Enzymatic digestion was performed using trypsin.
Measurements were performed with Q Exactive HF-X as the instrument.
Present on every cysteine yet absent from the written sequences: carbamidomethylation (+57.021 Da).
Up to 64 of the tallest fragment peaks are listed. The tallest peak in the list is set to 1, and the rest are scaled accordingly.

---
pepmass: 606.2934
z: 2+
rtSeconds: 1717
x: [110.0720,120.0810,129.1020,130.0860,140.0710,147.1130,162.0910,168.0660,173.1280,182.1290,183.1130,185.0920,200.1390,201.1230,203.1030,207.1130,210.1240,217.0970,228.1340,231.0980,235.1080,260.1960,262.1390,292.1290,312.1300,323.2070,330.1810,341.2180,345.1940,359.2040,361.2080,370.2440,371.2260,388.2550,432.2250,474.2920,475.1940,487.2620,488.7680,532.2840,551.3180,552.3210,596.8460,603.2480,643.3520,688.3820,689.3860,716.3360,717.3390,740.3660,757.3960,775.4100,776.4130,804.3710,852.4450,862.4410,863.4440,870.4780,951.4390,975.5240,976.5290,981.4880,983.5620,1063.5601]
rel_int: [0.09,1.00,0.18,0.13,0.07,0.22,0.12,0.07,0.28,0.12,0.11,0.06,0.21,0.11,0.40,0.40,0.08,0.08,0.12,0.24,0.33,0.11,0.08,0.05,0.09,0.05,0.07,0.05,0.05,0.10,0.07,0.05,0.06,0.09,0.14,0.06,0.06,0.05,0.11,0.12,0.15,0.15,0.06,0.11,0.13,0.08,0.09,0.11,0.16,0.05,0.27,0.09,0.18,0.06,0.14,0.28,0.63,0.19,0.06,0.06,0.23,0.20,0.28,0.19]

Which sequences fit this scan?
- TEEGSSFLVDK 0.99

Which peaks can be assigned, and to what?
147.1130 (y1), 262.1390 (y2), 361.2080 (y3), 474.2920 (y4), 852.4450 (y8), 981.4880 (y9), 231.0980 (b2), 129.1020 (y1-18), 130.0860 (y1-17), 203.1030 (a2), 120.0810 (F immonium)
Probably mixed in: FSISSHYQLK/2 at m/z 605.32, with 235.1080 (b2), 260.1960 (y2), 388.2550 (y3), 551.3180 (y4), 688.3820 (y5), 775.4100 (y6), 862.4410 (y7), 975.5240 (y8)